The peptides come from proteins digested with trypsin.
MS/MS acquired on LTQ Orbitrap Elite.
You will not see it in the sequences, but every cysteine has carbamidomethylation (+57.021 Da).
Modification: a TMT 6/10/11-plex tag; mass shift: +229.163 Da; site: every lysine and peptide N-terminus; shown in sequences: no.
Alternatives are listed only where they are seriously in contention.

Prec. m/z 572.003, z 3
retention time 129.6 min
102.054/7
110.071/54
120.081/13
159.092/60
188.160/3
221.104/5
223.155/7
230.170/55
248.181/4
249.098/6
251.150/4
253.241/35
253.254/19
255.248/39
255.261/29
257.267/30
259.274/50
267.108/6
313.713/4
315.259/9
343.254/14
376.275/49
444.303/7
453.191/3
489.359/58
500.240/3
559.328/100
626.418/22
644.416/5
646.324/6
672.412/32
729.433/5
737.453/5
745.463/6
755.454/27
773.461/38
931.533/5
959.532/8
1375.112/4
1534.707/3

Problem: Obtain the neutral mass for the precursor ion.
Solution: The m/z less the proton mass (1.00728), all multiplied by 3, is 1712.987 Da.

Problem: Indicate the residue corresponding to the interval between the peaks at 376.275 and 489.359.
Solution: Peak-to-peak difference 113.084; matches leucine or isoleucine (L/I), residue mass 113.084.

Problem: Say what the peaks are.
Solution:
  376.275 y1 +K
  489.359 y2 +L
  626.418 y3 +H
  313.713 y3²⁺
  755.454 y4 +E
  343.254 b1 +I
  444.303 b2 +T
  559.328 b3 +D
  672.412 b4 +L
  773.461 b5 +T
  959.532 b6 +W
  737.453 y4-H2O
  315.259 a1
  644.416 a4
  745.463 a5
  223.155 int. HL-CO
  249.098 int. EH-H2O
  251.150 int. HL
  267.108 int. EH
  453.191 int. WEH
  102.054 Imm-E
  110.071 Imm-H
  159.092 Imm-W
  230.170 tag ion

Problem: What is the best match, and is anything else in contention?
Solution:
  ITDLTWEHLK (99%)